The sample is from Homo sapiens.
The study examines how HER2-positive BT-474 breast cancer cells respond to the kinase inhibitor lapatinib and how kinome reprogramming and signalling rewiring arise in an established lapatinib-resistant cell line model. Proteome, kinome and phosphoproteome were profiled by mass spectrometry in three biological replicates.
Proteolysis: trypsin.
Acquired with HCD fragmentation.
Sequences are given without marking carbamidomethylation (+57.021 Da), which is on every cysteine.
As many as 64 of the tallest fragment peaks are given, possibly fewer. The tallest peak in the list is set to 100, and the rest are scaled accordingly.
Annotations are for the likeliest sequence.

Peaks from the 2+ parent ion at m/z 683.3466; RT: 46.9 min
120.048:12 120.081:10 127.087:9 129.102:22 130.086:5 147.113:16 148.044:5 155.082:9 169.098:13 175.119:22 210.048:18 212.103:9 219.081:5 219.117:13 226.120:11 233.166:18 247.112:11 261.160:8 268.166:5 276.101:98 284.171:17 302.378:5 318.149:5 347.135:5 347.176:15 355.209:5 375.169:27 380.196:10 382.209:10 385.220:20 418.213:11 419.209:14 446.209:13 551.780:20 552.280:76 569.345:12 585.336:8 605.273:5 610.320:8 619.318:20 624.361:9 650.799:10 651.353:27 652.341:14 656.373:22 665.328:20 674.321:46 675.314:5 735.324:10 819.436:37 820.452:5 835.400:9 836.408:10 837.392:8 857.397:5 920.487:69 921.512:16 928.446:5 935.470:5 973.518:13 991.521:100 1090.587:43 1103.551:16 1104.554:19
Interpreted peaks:
147.11,y1 +K
284.17,y2 +H
385.22,y3 +T
569.35,y5 +AL
656.37,y6 +S
819.44,y7 +Y
920.49,y8 +T
991.52,y9 +A
1090.59,y10 +V
619.32,y11(2+) +M(+15.99)
276.10,b3 +GAM(+15.99)
375.17,b4 +V
446.21,b5 +A
129.10,y1-18
130.09,y1-17
973.52,y9-18
610.32,y11-18(2+)
212.10,b3-64
382.21,b5-64
347.18,a4
418.21,a5
219.08,internal AM(+15.99)
219.12,internal M(+15.99)V-28
247.11,internal M(+15.99)V
318.15,internal AM(+15.99)V
Peptide: GAM(+15.99)VATYSALTHK (prob. 99%)
Modified residues: oxidation on M3
Formula: C59H96N16O19S
Calculated mass: 1364.6758 Da
Bonds covered: 10 of 12
Protein match: Ribosomal protein S6 kinase alpha-6 (RPS6KA6, Q9UK32)
Protein positions: 705-717
Organism: Homo sapiens
Precursor neutral mass: 1364.679 Da
Order taken from the database: G1-A2, A9-L10